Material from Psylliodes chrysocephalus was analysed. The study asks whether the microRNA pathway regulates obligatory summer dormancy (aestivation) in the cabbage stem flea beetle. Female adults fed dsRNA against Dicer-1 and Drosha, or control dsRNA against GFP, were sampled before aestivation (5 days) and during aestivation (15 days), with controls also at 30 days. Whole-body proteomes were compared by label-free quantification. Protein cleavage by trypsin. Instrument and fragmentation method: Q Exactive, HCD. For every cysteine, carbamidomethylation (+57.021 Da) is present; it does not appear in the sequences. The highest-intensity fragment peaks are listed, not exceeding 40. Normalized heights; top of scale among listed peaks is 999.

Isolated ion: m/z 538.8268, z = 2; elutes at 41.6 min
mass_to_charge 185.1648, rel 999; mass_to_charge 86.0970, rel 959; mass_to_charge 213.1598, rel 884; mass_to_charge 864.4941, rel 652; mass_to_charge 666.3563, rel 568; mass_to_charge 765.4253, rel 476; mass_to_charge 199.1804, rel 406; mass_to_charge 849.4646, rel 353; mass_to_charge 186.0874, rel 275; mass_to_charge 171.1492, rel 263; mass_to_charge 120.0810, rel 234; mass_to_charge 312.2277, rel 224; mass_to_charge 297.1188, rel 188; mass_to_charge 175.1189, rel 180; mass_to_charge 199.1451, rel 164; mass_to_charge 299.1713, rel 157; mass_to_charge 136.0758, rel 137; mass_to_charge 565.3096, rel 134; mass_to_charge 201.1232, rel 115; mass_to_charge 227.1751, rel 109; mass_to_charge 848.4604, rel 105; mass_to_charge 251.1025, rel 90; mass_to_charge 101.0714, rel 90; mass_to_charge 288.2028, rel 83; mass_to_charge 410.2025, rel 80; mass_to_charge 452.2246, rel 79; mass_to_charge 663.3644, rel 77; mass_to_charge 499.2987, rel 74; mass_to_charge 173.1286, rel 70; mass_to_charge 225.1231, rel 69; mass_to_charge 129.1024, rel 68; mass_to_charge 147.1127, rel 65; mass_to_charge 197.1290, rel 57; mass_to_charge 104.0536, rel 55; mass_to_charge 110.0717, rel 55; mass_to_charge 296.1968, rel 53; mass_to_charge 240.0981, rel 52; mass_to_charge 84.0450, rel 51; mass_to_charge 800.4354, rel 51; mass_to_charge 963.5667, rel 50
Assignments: 175.1189: y1 +R | 452.2246: y3 +NY | 565.3096: y4 +L | 666.3563: y5 +T | 765.4253: y6 +V | 864.4941: y7 +V | 963.5667: y8 +V | 213.1598: b2 +IV | 312.2277: b3 +V | 185.1648: a2 | 171.1492: internal-VV-CO | 173.1286: internal-VT-CO | 199.1451: internal-VV | 201.1232: internal-VT | 86.0970: imm. L/I | 136.0758: imm. Y
Putative peptide: IVVVTLNYR - 45%; LVVVTINYR - 25%; IVVVTINYR - 25%
Leucine and isoleucine cannot be told apart here.